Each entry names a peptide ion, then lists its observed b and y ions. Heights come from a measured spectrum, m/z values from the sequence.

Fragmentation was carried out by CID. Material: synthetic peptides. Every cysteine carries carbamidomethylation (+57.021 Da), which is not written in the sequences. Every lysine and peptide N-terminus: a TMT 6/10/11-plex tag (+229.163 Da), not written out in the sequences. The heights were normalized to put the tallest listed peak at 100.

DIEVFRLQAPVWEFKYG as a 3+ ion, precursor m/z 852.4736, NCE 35
345.197	44	b1
458.281	22	b2
495.285	22	b6++
529.779	8	y6++
551.827	4	b7++
579.313	4	y7++
587.324	48	b3
596.361	26	y3
615.856	46	b8++
627.840	8	y8++
651.374	24	b9++
663.358	8	y9++
686.392	46	b4
699.901	26	b10++
727.388	22	y10++
743.429	82	y4
749.435	60	b11++
783.930	52	y11++
833.461	70	b5
842.475	26	b12++
872.472	30	y5
906.996	78	b13++
935.514	24	y13++
980.530	26	b14++
985.049	72	y14++
989.562	20	b6
1049.570	38	y15++
1058.551	34	y6
1102.646	8	b7
1106.112	100	y16++
1157.619	14	y7
1230.704	12	b8
1254.672	58	y8
1301.741	18	b9
1325.709	16	y9
1453.768	6	y10
1497.863	8	b11
1566.852	10	y11
1683.942	4	b12
1812.985	4	b13

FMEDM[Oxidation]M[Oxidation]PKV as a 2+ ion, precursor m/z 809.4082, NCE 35
377.239	12	b1
475.344	6	y2
508.279	9	b2
572.397	38	y3
621.292	7	y8++
637.322	24	b3
719.432	35	y4
750.869	29	b8++
752.349	100	b4
866.468	43	y5
899.384	7	b5
981.495	12	y6
1046.419	18	b6
1110.537	6	y7
1241.578	9	y8

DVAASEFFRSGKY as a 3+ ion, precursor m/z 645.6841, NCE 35
345.197	21	b1
420.250	3	y5++
444.266	10	b2
493.785	2	y6++
515.303	13	b3
539.339	6	y2
567.319	100	y7++
586.340	20	b4
596.361	19	y3
626.830	27	b9++
631.840	4	y8++
670.346	4	b10++
673.372	11	b5
675.356	6	y9++
683.393	44	y4
698.857	1	b11++
710.875	10	y10++
746.393	26	y11++
795.927	59	y12++
802.414	48	b6
949.483	20	b7
1096.551	3	b8
1262.673	1	y8

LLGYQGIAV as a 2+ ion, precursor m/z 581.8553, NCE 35
189.123	10	y2
343.254	5	b1
487.287	100	y5
676.423	5	b4
804.482	5	b5
861.503	21	b6
974.587	38	b7

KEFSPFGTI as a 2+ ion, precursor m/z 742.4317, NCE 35
475.789	21	b4++
524.316	5	b5++
534.292	20	y5
587.428	9	b1
597.850	54	b6++
621.324	5	y6
626.361	59	b7++
676.884	100	b8++
716.471	10	b2
768.393	1	y7
863.539	11	b3
950.571	39	b4
1194.692	4	b6
1251.714	3	b7

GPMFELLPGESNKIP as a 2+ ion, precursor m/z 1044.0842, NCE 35
662.353	6	b4
787.488	6	y5
791.396	16	b5
904.480	22	b6
916.530	16	y6
930.010	50	b13++
973.552	3	y7
986.553	100	b14++
1017.564	44	b7
1070.604	31	y8
1183.688	6	y9
1300.681	3	b10

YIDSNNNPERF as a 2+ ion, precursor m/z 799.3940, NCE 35
322.187	7	y2
393.234	16	b1
489.225	2	y8++
506.318	7	b2
546.739	2	y9++
548.283	12	y4
603.281	1	y10++
621.345	99	b3
662.326	7	y5
708.377	8	b4
716.855	44	b10++
776.369	11	y6
822.419	3	b5
890.411	5	y7
936.462	7	b6
977.444	100	y8
1050.505	26	b7
1092.470	13	y9
1205.555	14	y10
1276.601	9	b9

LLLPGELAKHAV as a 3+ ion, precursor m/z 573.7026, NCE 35
326.182	10	y3
342.224	2	y4++
343.254	4	b1
377.742	5	y5++
434.284	14	y6++
456.338	20	b2
498.806	1	y7++
527.316	1	y8++
569.422	1	b3
632.385	1	y10++
683.440	13	y4
688.927	3	y11++
697.463	100	b9++
723.497	3	b5
754.477	7	y5
765.992	4	b10++
852.539	19	b6
867.561	2	y6
965.623	3	b7
1036.660	2	b8
1053.625	2	y8

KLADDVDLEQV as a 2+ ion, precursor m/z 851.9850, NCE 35
488.271	1	y4
501.305	26	b5++
550.839	6	b6++
587.428	3	b1
608.353	68	b7++
664.895	22	b8++
700.512	4	b2
702.367	2	y6
729.416	74	b9++
771.549	3	b3
793.445	100	b10++
886.576	12	b4
1001.603	8	b5
1100.672	5	b6
1215.698	8	b7
1328.783	7	b8
1457.825	12	b9

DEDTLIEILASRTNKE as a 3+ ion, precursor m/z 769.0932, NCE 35
345.197	12	b1
438.759	2	y5++
474.240	10	b2
482.275	3	y6++
505.318	6	y2
517.793	4	y7++
574.335	5	y8++
589.267	54	b3
619.361	9	y3
630.877	61	y9++
690.314	13	b4
695.399	8	y10++
720.409	61	y4
751.941	9	y11++
793.435	12	b12++
803.398	42	b5
808.483	9	y12++
843.959	3	b13++
859.006	100	y13++
876.510	2	y5
900.981	5	b14++
916.482	44	b6
963.542	7	y6
981.041	33	y15++
1034.579	9	y7
1045.525	52	b7
1147.663	9	y8
1158.609	12	b8
1260.747	4	y9
1271.693	6	b9
1342.730	2	b10
1389.790	4	y10
1502.874	2	y11

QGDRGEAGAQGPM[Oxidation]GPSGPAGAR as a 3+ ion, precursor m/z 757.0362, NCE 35
530.277	100	b3
535.756	33	y12++
600.302	100	b10++
628.813	67	b11++
712.374	67	y8
769.395	67	y9
870.416	100	y19++
1047.995	67	b21++
1070.505	33	y12